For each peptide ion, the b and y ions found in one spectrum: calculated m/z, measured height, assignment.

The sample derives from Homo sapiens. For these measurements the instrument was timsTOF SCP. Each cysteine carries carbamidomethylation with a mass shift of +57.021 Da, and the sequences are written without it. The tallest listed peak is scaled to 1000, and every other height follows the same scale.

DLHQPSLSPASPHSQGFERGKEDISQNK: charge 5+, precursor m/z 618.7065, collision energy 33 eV
366.177 284 "b3"
476.246 265 "y4"
494.236 1000 "b4"
587.812 687 "y10^2"
589.330 417 "y5"
591.289 251 "b5"
678.321 398 "b6"
704.357 284 "y6"
791.405 507 "b7"
878.437 313 "b8"
978.980 422 "y17^2"
1174.617 43 "y10"
1298.641 43 "y24^2"

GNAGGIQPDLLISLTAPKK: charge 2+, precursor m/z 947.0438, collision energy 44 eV
372.261 636 "y3"
443.298 432 "y4"
470.236 1000 "b6"
544.345 576 "y5"
598.294 695 "b7"
744.461 729 "y7"
1295.793 763 "y12"
1423.852 491 "y13"

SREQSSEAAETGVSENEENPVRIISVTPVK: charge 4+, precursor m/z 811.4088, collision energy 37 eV
294.640 659 "b5^2"
343.234 598 "y3"
373.183 396 "b3"
402.678 652 "b7^2"
438.196 915 "b8^2"
444.282 579 "y4"
473.715 634 "b9^2"
501.242 671 "b4"
538.236 396 "b10^2"
588.274 159 "b5"
588.760 659 "b11^2"
604.890 152 "y11^2"
617.271 896 "b12^2"
630.382 348 "y6"
661.911 524 "y12^2"
666.805 476 "b13^2"
675.306 524 "b6"
710.321 945 "b14^2"
726.433 713 "y13^2"
743.466 506 "y7"
804.348 780 "b7"
847.975 774 "y15^2"
875.385 323 "b8"
896.385 195 "b17^2"
912.497 1000 "y16^2"
946.422 488 "b9"
956.013 762 "y17^2"
1005.547 628 "y18^2"
1034.058 896 "y19^2"
1075.465 323 "b10"
1084.582 933 "y20^2"
1149.103 494 "y21^2"
1176.513 299 "b11"
1184.621 439 "y22^2"
1208.772 463 "y11"
1233.534 530 "b12"

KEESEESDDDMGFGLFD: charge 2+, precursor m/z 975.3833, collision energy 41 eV
281.113 1000 "y2"
387.187 478 "b3"
394.197 298 "y3"
451.219 667 "y4"
474.219 404 "b4"
598.287 316 "y5"
603.262 307 "b5"
655.309 307 "y6"
732.305 281 "b6"
786.349 215 "y7"
819.337 360 "b7"
934.364 228 "b8"
1131.430 215 "y10"
1164.417 224 "b10"
1218.462 228 "y11"
1295.458 39 "b11"
1499.548 254 "b13"